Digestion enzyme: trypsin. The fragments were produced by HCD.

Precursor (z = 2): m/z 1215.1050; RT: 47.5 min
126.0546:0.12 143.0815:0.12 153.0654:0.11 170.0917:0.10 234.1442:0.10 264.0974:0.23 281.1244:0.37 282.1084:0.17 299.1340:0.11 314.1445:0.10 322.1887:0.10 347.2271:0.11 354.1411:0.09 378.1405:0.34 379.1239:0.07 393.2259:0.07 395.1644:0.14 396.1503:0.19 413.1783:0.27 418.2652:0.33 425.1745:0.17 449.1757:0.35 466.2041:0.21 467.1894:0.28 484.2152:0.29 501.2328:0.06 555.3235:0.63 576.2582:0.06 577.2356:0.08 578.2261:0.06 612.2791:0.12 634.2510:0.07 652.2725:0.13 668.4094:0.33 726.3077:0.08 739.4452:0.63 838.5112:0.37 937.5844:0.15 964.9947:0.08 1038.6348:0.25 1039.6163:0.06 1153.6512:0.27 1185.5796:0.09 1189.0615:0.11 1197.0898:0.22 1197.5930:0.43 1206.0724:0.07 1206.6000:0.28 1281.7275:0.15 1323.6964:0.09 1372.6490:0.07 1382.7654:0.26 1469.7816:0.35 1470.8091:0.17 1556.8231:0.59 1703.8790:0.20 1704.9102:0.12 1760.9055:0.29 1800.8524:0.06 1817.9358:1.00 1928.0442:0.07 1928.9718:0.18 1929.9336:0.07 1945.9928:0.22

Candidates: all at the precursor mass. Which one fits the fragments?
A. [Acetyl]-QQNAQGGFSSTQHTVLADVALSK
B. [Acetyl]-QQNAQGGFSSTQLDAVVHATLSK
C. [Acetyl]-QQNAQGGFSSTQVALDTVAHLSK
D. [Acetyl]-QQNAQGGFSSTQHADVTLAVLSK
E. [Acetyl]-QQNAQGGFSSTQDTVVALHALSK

E fits best.

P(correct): 0.99
Fragment annotation: 143.0815: a1, 234.1442: y2, 281.1244: b2-H2O, 282.1084: b2-NH3, 299.1340: b2, 314.1445: int QNA, 322.1887: int ALH, 347.2271: y3, 393.2259: int ALHA, 395.1644: b3-H2O, 396.1503: b3-NH3, 413.1783: b3, 418.2652: y4, 466.2041: b4-H2O, 467.1894: b4-NH3, 484.2152: b4, 555.3235: y5, 612.2791: b5, 652.2725: b6-NH3, 668.4094: y6, 726.3077: b7, 739.4452: y7, 838.5112: y8, 937.5844: y9, 964.9947: y19-NH3²⁺, 1038.6348: y10, 1153.6512: y11, 1206.6000: prec-NH3²⁺, 1281.7275: y12, 1382.7654: y13, 1469.7816: y14, 1556.8231: y15, 1703.8790: y16, 1760.9055: y17, 1817.9358: y18, 1928.9718: y19-NH3, 1945.9928: y19